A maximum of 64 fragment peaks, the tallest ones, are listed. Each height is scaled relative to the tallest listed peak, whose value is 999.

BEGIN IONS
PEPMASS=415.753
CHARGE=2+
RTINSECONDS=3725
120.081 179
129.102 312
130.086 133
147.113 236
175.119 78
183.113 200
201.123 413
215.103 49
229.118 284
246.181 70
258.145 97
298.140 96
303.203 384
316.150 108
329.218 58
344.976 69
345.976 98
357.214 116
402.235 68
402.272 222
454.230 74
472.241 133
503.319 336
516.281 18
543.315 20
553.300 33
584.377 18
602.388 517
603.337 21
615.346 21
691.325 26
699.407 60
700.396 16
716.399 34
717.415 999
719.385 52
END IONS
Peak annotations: 147.113 is y1 +K, 246.181 is y2 +V, 303.203 is y3 +G, 402.272 is y4 +V, 503.319 is y5 +T, 602.388 is y6 +V, 717.415 is y7 +D, 229.118 is b2 +ID, 129.102 is y1-18, 130.086 is y1-17, 584.377 is y6-18, 699.407 is y7-18, 201.123 is a2, 215.103 is internal DV, 258.145 is internal TVG, 298.140 is internal DVT-18, 316.150 is internal DVT, 357.214 is internal VTVG
Proposed sequence: IDVTVGVK
ID confidence: almost certain
PTMs: none; Calculated monoisotopic mass: 829.4909 Da; Explained intensity: 79%; Cleavages seen: 7 of 7; Measured neutral mass: 829.491 Da; Residues the ladder does not order: none

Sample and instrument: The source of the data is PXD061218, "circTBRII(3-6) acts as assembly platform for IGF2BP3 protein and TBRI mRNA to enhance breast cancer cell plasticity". This sample is of Homo sapiens origin. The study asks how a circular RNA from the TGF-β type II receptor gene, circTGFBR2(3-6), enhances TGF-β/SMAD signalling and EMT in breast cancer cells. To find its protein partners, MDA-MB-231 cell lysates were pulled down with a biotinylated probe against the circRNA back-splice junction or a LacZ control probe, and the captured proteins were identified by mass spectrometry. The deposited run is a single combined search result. Experimental condition: strain: MDA-MB-231; material: cell lysate; extract: RNA pull-down with biotinylated antisense probe, on-bead tryptic digest. Peptides were produced with trypsin as the protease. Fragmentation: HCD; instrument: Orbitrap Exploris 480.